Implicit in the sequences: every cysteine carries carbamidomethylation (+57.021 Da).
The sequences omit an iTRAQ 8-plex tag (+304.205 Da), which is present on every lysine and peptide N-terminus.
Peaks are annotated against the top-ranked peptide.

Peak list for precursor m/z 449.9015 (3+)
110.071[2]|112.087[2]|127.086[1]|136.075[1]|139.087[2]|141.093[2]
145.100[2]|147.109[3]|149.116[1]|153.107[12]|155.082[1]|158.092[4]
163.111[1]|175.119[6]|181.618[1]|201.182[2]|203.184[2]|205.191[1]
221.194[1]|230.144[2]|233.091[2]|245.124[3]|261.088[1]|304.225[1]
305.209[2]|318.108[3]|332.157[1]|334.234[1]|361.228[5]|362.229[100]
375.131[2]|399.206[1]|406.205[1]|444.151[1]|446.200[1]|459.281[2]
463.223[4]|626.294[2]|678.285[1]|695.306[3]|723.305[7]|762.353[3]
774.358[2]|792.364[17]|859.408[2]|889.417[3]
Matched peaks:
175.119	y1 +R
406.205	y4 +GSS
463.223	y5 +G
626.294	y6 +Y
695.306	y7 +S(-h2o)
792.364	y8 +P
889.417	y9 +P
362.229	b1 +G
459.281	b2 +P
158.092	y1-NH3
245.124	y2-NH3
332.157	y3-NH3
446.200	y5-NH3
678.285	y7-NH3
774.358	y8-H2O
334.234	a1
233.091	int(S(-h2o)Y)
112.087	Imm-R-NH3
136.075	Imm-Y
Candidate: GPPPS(-h2o)YGGSSR - very likely
Calculated mass: 1346.6886 Da | Error: -4.4 ppm | Share of listed intensity explained: 70% | Bond coverage: 8 of 10 | Taxon: Capra hircus | Observed mass: 1346.683 Da

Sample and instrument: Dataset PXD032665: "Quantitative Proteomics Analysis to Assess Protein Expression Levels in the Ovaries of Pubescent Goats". Organism(s): Capra hircus. Recorded for this sample: strain: Anhui white goat; material: ovary; itraq mix: prepubertal and pubertal ovaries. Enzyme used for proteolysis: trypsin. The instrument in this experiment was Q Exactive HF.